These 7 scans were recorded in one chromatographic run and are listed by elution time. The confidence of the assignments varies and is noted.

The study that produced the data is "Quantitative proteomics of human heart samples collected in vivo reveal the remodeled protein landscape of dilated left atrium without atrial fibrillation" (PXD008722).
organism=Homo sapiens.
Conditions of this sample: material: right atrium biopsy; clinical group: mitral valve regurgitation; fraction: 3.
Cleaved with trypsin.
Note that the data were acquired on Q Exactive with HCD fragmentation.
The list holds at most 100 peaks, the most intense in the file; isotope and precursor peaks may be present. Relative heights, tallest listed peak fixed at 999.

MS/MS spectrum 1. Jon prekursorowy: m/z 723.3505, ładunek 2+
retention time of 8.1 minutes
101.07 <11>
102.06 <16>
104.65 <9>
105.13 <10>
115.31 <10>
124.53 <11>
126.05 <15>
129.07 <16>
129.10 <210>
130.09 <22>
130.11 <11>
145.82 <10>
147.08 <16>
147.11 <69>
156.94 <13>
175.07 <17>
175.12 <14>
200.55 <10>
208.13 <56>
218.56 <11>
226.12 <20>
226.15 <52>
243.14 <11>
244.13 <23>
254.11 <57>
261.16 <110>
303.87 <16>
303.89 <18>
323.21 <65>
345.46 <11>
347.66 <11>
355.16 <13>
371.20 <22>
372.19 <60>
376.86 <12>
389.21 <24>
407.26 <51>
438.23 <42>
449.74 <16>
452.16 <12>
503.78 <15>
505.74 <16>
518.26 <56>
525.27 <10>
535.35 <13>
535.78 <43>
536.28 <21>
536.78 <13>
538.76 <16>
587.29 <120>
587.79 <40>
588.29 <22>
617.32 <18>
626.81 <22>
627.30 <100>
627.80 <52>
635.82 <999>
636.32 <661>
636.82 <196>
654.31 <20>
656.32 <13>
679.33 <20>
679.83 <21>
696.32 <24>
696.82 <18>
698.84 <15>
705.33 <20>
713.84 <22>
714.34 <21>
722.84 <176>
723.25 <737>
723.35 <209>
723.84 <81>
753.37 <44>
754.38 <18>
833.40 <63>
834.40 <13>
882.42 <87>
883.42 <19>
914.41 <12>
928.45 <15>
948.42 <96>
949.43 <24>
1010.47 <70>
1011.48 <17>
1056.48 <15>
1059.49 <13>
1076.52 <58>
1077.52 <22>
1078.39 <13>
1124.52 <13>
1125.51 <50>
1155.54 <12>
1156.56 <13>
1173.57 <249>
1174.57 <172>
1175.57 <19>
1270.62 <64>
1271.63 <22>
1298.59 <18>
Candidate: SSPPKDSEVEQNK via the M+1 peak (99%)
Modified residues: none | Bonds covered: 11 of 12 | Protein's organism: Homo sapiens | Order not shown by the fragments: S7-E8
Ion assignments: y1 = 147.11, y2 = 261.16, y3 = 389.21, y4 = 518.26, y5 = 617.32, y7 = 833.40, y8 = 948.42, y9 = 1076.52, y9^2+ = 538.76, y10 = 1173.57, y10^2+ = 587.29, y11 = 1270.62, y11^2+ = 635.82, y12^2+ = 679.33, b2 = 175.07, b10 = 1056.48, b12 = 1298.59, y1-H2O = 129.10, y1-NH3 = 130.09, y2-H2O = 243.14, y3-H2O = 371.20, y3-NH3 = 372.19, y9-NH3 = 1059.49, y11-H2O^2+ = 626.81, y11-NH3^2+ = 627.30, b3-H2O = 254.11, a2 = 147.08, a3 = 244.13, precursor-H2O^2+ = 713.84, precursor^2+ = 722.84, internal PK = 226.15, internal PPK = 323.21, internal PPKD = 438.23, internal PPKDS = 525.27, internal PPKDSE = 654.31, internal PKDSEV = 656.32, Imm-Q = 101.07, Imm-E = 102.06, y1-H2O isotope = 130.11, y10^2+ isotope = 587.79, y10^2+ 2nd isotope = 588.29, y11-NH3^2+ isotope = 627.80, y11^2+ isotope = 636.32, y11^2+ 2nd isotope = 636.82, y12^2+ isotope = 679.83, precursor-H2O^2+ isotope = 714.34, precursor^2+ isotope = 723.35, precursor^2+ 2nd isotope = 723.84, y7 isotope = 834.40, y8 isotope = 949.43, y9 isotope = 1077.52, y10 isotope = 1174.57, y10 2nd isotope = 1175.57, y11 isotope = 1271.63

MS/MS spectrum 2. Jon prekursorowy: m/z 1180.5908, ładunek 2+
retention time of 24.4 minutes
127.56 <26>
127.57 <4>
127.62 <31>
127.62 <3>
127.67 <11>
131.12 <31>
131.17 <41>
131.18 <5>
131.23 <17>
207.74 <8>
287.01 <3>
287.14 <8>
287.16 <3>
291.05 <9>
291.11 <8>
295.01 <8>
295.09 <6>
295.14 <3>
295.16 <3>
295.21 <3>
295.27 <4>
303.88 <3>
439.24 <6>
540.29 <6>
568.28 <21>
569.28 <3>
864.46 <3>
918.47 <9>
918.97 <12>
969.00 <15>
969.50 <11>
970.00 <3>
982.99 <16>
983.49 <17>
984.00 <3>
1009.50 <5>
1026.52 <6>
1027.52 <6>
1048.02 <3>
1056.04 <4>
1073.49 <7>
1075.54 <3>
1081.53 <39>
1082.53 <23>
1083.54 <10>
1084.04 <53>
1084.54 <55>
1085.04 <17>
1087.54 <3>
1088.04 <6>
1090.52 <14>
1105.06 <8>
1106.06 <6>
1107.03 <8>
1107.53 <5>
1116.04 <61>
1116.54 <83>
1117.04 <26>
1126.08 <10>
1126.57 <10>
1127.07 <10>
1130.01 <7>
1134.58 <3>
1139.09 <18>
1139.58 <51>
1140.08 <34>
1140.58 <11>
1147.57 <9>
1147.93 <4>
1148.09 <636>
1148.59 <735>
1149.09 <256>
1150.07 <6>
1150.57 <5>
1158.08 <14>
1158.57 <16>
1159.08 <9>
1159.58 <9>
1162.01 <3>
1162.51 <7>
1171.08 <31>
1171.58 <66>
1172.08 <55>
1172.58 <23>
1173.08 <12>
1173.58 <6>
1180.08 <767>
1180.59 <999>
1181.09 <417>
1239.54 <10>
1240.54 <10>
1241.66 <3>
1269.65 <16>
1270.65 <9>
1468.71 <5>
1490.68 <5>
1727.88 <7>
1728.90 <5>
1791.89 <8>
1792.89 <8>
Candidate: GQPREPQVYTLPPSREEM[+15.9949]TK via the M+1 peak (90%)
Modified residues: oxidation on M18 | Bonds covered: 7 of 19 | Order not shown by the fragments: G1-Q2, P3-R4, P6-L11, P12-E16, M18-T19
Ion assignments: y9 = 1090.52, y15 = 1791.89, y18^2+ = 1087.54, b4 = 439.24, b5 = 568.28, b11 = 1269.65, b16^2+ = 918.47, b17^2+ = 982.99, b19^2+ = 1107.03, y9-CH4SO = 1026.52, y9-NH3 = 1073.49, y15-CH4SO = 1727.88, a5 = 540.29, a11 = 1241.66, precursor-CH4SO^2+ = 1148.09, precursor-H2O^2+ = 1171.08, precursor-NH3^2+ = 1171.58, precursor^2+ = 1180.08, b5 isotope = 569.28, b16^2+ isotope = 918.97, b17^2+ isotope = 983.49, b17^2+ 2nd isotope = 984.00, y9-CH4SO isotope = 1027.52, y18^2+ isotope = 1088.04, b19^2+ isotope = 1107.53, precursor-CH4SO^2+ isotope = 1148.59, precursor-CH4SO^2+ 2nd isotope = 1149.09, precursor-NH3^2+ isotope = 1172.08, precursor-NH3^2+ 2nd isotope = 1172.58, precursor-NH3^2+ 3rd isotope = 1173.08, precursor^2+ isotope = 1180.59, precursor^2+ 2nd isotope = 1181.09, b11 isotope = 1270.65, y15-CH4SO isotope = 1728.90, y15 isotope = 1792.89

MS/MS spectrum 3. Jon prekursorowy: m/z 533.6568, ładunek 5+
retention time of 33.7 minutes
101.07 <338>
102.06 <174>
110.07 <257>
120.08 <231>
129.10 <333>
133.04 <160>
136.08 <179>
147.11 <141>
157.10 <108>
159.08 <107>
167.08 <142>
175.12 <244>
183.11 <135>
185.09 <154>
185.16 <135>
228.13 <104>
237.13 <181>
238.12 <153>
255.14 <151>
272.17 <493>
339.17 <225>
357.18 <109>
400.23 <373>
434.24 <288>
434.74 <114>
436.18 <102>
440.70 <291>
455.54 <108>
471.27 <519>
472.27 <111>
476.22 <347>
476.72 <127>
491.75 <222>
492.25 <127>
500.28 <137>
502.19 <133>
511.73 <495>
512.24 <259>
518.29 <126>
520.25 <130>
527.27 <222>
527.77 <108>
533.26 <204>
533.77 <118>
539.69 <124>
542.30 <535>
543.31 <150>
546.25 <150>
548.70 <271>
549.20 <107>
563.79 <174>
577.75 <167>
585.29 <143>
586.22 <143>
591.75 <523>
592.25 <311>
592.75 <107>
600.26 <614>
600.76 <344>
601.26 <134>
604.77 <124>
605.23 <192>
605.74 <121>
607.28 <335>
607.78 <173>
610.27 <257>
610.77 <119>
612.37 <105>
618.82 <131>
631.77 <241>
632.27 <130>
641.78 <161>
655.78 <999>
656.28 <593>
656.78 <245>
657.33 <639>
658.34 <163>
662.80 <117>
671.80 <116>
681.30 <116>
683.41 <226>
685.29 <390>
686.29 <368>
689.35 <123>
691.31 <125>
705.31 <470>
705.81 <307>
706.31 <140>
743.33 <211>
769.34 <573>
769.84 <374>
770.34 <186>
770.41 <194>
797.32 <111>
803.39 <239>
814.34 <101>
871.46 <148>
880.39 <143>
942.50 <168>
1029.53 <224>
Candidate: RDDDGALHAAC[+57.0215]QVQPSATLDAAQPR via the M+1 peak (99%)
Modified residues: carbamidomethylation on C11 | Bonds covered: 19 of 24 | Protein's organism: Homo sapiens | Order not shown by the fragments: R1-D4, G5-L7
Ion assignments: y1 = 175.12, y2 = 272.17, y3 = 400.23, y4 = 471.27, y5 = 542.30, y6 = 657.33, y7 = 770.41, y8 = 871.46, y9 = 942.50, y10 = 1029.53, y11^2+ = 563.79, b4 = 502.19, b7 = 743.33, b8 = 880.39, b8^2+ = 440.70, b9^2+ = 476.22, b10^2+ = 511.73, b11^2+ = 591.75, b12^2+ = 655.78, b13^2+ = 705.31, b14^2+ = 769.34, y2-NH3 = 255.14, y12-H2O^2+ = 618.82, internal PS-CO = 157.10, internal SA = 159.08, internal PS-H2O = 167.08, internal PS = 185.09, internal QV = 228.13, internal DGAL = 357.18, internal PSATLD = 585.29, Imm-Q = 101.07, Imm-H = 110.07, Imm-C(cam) = 133.04, y4 isotope = 472.27, b9^2+ isotope = 476.72, b10^2+ isotope = 512.24, y5 isotope = 543.31, b11^2+ isotope = 592.25, b11^2+ 2nd isotope = 592.75, b12^2+ isotope = 656.28, b12^2+ 2nd isotope = 656.78, y6 isotope = 658.34, b13^2+ isotope = 705.81, b13^2+ 2nd isotope = 706.31, b14^2+ isotope = 769.84, b14^2+ 2nd isotope = 770.34

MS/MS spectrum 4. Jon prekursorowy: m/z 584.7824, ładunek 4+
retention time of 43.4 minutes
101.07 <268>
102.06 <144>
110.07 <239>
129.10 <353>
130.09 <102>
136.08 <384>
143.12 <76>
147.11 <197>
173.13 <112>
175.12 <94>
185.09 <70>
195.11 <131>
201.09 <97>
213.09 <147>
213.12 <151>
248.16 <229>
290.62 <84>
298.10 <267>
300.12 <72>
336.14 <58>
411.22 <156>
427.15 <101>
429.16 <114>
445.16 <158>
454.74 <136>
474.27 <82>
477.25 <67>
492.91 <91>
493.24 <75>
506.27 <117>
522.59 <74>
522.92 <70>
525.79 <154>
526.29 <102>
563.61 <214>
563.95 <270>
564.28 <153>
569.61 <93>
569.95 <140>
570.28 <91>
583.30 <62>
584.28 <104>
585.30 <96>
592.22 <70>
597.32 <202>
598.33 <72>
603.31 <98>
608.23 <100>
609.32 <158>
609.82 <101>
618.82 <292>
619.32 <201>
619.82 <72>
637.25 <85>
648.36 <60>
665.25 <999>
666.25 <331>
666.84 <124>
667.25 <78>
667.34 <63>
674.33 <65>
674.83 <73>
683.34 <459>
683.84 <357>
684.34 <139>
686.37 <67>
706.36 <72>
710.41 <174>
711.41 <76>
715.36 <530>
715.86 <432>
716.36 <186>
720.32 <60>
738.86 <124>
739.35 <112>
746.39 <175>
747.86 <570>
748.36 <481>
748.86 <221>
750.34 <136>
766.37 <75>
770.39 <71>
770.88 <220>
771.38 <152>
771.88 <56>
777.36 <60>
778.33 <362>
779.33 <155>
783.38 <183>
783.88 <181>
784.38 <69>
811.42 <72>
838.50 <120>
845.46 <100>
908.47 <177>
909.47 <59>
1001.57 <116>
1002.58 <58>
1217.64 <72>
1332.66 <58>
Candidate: HC[+57.0215]FYGLQPDSEYKISVYTK via the M+1 peak (99%)
Modified residues: carbamidomethylation on C2 | Bonds covered: 15 of 18 | Protein's organism: Homo sapiens | Order not shown by the fragments: H1-C2, S10-E11, S15-V16
Ion assignments: y1 = 147.11, y2 = 248.16, y3 = 411.22, y5 = 597.32, y6 = 710.41, y7 = 838.50, y8 = 1001.57, y10 = 1217.64, y10^2+ = 609.32, y11 = 1332.66, y11^2+ = 666.84, y12^2+ = 715.36, y12^3+ = 477.25, b2 = 298.10, b3 = 445.16, b4 = 608.23, b5 = 665.25, b6 = 778.33, y1-H2O = 129.10, y1-NH3 = 130.09, y12-H2O^2+ = 706.36, y13-H2O^2+ = 770.39, y13-NH3^2+ = 770.88, b3-H2O = 427.15, a5 = 637.25, a6 = 750.34, internal PD-CO = 185.09, internal PD = 213.09, internal PDS = 300.12, internal PDSE = 429.16, internal PDSEY = 592.22, internal PDSEYK = 720.32, Imm-Q = 101.07, Imm-E = 102.06, Imm-H = 110.07, Imm-Y = 136.08, y5 isotope = 598.33, y10^2+ isotope = 609.82, b5 isotope = 666.25, b5 2nd isotope = 667.25, y11^2+ isotope = 667.34, y6 isotope = 711.41, y12^2+ isotope = 715.86, y12^2+ 2nd isotope = 716.36, y13-NH3^2+ isotope = 771.38, y13-NH3^2+ 2nd isotope = 771.88, b6 isotope = 779.33, y8 isotope = 1002.58

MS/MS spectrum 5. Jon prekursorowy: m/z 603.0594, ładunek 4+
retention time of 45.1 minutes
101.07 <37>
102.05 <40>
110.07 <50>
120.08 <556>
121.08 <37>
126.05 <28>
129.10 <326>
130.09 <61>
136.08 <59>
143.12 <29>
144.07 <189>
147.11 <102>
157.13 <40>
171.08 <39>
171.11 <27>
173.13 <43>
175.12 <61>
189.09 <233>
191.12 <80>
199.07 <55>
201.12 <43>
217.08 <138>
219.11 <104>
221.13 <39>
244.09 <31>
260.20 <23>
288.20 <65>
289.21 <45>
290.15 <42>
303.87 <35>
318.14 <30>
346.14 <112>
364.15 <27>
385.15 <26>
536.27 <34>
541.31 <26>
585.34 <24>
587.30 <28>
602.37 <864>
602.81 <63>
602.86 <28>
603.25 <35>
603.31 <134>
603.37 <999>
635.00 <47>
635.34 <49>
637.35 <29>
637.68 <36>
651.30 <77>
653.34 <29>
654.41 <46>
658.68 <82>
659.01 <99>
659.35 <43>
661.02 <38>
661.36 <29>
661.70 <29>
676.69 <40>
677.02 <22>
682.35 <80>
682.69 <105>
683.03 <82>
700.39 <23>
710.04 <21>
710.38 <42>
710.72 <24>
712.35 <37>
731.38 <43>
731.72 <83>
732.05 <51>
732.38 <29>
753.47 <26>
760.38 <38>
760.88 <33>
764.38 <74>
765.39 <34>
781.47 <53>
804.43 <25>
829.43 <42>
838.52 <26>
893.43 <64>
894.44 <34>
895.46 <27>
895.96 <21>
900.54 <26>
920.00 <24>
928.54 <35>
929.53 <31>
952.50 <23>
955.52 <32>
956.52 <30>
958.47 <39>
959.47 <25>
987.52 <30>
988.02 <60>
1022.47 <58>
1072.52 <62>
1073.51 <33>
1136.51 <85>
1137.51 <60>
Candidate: DTFAALGRVNVKNEEIDEM[+15.9949]IK via the M+1 peak (99%)
Modified residues: oxidation on M19 | Bonds covered: 13 of 20 | Protein's organism: Homo sapiens | Order not shown by the fragments: D1-T2, G7-K12, E18-M19
Ion assignments: y1 = 147.11, y2 = 260.20, y4 = 536.27, y5 = 651.30, y6 = 764.38, y7 = 893.43, y8 = 1022.47, y9 = 1136.51, y15^2+ = 895.46, y16^3+ = 635.00, y17^2+ = 987.52, y17^3+ = 658.68, y19^3+ = 731.38, b2 = 217.08, b3 = 364.15, y1-H2O = 129.10, y1-NH3 = 130.09, y5-CH4SO = 587.30, y6-CH4SO = 700.39, y7-CH4SO = 829.43, y8-CH4SO = 958.47, y9-CH4SO = 1072.52, y17-CH4SO^2+ = 955.52, b2-H2O = 199.07, b3-H2O = 346.14, a2 = 189.09, internal LG-CO = 143.12, internal LG = 171.11, internal FA-CO = 191.12, internal FA = 219.11, internal NE = 244.09, internal FAA = 290.15, Imm-E = 102.05, Imm-F = 120.08, Imm-F isotope = 121.08, y16^3+ isotope = 635.34, y17^3+ isotope = 659.01, y17^3+ 2nd isotope = 659.35, y19^3+ isotope = 731.72, y19^3+ 2nd isotope = 732.05, y19^3+ 3rd isotope = 732.38, y6 isotope = 765.39, y7 isotope = 894.44, y15^2+ isotope = 895.96, y8-CH4SO isotope = 959.47, y17^2+ isotope = 988.02, y9-CH4SO isotope = 1073.51, y9 isotope = 1137.51

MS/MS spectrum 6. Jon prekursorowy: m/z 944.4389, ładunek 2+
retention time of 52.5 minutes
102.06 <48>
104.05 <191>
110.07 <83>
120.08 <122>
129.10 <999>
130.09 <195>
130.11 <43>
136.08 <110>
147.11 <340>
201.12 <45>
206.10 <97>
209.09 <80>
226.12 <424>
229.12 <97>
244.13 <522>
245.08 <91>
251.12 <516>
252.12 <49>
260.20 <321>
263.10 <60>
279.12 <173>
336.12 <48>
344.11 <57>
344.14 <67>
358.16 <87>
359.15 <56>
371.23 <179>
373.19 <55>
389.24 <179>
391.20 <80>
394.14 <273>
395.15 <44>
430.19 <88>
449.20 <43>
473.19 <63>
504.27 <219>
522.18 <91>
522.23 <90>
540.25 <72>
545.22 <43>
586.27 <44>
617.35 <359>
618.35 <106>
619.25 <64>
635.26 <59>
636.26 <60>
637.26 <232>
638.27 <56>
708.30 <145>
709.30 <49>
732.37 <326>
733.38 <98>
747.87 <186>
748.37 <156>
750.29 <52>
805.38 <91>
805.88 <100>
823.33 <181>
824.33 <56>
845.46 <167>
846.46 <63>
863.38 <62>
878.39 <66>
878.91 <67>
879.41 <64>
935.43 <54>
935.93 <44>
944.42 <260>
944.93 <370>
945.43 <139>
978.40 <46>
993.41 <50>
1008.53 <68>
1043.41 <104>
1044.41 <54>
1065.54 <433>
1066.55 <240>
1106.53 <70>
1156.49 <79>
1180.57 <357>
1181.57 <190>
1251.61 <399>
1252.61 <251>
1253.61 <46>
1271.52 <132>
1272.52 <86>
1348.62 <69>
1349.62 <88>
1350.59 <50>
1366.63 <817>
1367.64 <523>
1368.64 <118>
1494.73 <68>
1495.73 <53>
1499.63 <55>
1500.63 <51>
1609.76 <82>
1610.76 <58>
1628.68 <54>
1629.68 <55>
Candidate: MFDKN[+0.9840]ADGYIDLDELK (99%)
Modified residues: deamidation on N5 | Bonds covered: 15 of 15 | Protein's organism: Homo sapiens | Order not shown by the fragments: none
Ion assignments: y1 = 147.11, y2 = 260.20, y3 = 389.24, y4 = 504.27, y5 = 617.35, y6 = 732.37, y7 = 845.46, y8 = 1008.53, y9 = 1065.54, y10 = 1180.57, y11 = 1251.61, y12 = 1366.63, y13 = 1494.73, y13^2+ = 747.87, y14 = 1609.76, y14^2+ = 805.38, y15^2+ = 878.91, b2 = 279.12, b3 = 394.14, b4 = 522.23, b5 = 637.26, b6 = 708.30, b7 = 823.33, b9 = 1043.41, b10 = 1156.49, b11 = 1271.52, b11^2+ = 636.26, b13 = 1499.63, b14 = 1628.68, y1-H2O = 129.10, y1-NH3 = 130.09, y3-H2O = 371.23, y12-H2O = 1348.62, b5-H2O = 619.25, a2 = 251.12, precursor-H2O^2+ = 935.43, internal ID-CO = 201.12, internal ID = 229.12, internal DK = 244.13, internal DE = 245.08, internal FD = 263.10, internal DGY = 336.12, internal DLD = 344.14, internal LDE = 358.16, internal DKN[+0.9840] = 359.15, internal FDK = 391.20, internal DKN[+0.9840]A = 430.19, internal DGYI = 449.20, internal DLDE = 473.19, Imm-E = 102.06, Imm-M = 104.05, Imm-F = 120.08, Imm-Y = 136.08, y1-H2O isotope = 130.11, a2 isotope = 252.12, b3 isotope = 395.15, y5 isotope = 618.35, b5 isotope = 638.27, b6 isotope = 709.30, y6 isotope = 733.38, y13^2+ isotope = 748.37, y14^2+ isotope = 805.88, b7 isotope = 824.33, y7 isotope = 846.46, y15^2+ isotope = 879.41, precursor-H2O^2+ isotope = 935.93, b9 isotope = 1044.41, y9 isotope = 1066.55, y10 isotope = 1181.57, y11 isotope = 1252.61, y11 2nd isotope = 1253.61, b11 isotope = 1272.52, y12-H2O isotope = 1349.62, y12 isotope = 1367.64, y12 2nd isotope = 1368.64, y13 isotope = 1495.73, b13 isotope = 1500.63, y14 isotope = 1610.76, b14 isotope = 1629.68

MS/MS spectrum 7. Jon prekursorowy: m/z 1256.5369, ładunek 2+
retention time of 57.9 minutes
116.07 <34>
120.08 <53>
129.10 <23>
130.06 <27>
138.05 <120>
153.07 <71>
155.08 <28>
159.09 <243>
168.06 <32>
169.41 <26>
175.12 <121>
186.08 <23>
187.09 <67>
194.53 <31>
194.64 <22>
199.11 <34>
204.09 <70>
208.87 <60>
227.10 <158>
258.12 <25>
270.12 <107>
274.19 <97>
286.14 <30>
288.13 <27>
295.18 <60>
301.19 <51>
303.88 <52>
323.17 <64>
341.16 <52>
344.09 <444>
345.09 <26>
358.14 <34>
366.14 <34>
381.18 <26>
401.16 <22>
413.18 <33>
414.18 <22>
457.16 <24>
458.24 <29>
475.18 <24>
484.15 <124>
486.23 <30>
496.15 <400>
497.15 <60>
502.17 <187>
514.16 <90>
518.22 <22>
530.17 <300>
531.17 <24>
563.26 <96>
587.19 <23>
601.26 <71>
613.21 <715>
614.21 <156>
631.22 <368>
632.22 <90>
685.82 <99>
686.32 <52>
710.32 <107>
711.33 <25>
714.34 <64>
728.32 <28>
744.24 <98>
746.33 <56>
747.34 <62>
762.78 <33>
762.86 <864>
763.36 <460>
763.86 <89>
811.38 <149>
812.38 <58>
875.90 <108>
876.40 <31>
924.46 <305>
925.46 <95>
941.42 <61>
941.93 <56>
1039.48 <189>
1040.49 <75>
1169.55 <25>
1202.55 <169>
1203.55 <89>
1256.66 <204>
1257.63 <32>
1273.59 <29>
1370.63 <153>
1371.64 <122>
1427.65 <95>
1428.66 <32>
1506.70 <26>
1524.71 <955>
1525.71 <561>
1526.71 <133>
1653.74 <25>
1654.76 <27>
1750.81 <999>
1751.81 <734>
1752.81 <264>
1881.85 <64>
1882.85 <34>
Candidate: C[+39.9949]EAWTMPEPGPAYDLTFC[+57.0215]EVR (75%)
Ion assignments: y1 = 175.12, y2 = 274.19, y4 = 563.26, y5 = 710.32, y6 = 811.38, y7 = 924.46, y8 = 1039.48, y9 = 1202.55, y10 = 1273.59, y11 = 1370.63, y11^2+ = 685.82, y12 = 1427.65, y12^2+ = 714.34, y13 = 1524.71, y13^2+ = 762.86, y14 = 1653.74, y15 = 1750.81, y15^2+ = 875.90, y16 = 1881.85, y16^2+ = 941.42, b3 = 344.09, b4 = 530.17, b5 = 631.22, y13-H2O = 1506.70, b5-H2O = 613.21, b6-H2O = 744.24, a4 = 502.17, internal PG = 155.08, internal PE-CO = 199.11, internal PE = 227.10, internal AW = 258.12, internal WT-H2O = 270.12, internal WT = 288.13, internal PGPA = 323.17, internal MPE = 358.14, internal PEPG = 381.18, internal PGPAY = 486.23, internal PGPAYD = 601.26, Imm-F = 120.08, Imm-W = 159.09, b3 isotope = 345.09, b4 isotope = 531.17, b5-H2O isotope = 614.21, b5 isotope = 632.22, y11^2+ isotope = 686.32, y5 isotope = 711.33, y13^2+ isotope = 763.36, y13^2+ 2nd isotope = 763.86, y6 isotope = 812.38, y15^2+ isotope = 876.40, y7 isotope = 925.46, y16^2+ isotope = 941.93, y8 isotope = 1040.49, y9 isotope = 1203.55, y11 isotope = 1371.64, y12 isotope = 1428.66, y13 isotope = 1525.71, y13 2nd isotope = 1526.71, y14 isotope = 1654.76, y15 isotope = 1751.81, y15 2nd isotope = 1752.81, y16 isotope = 1882.85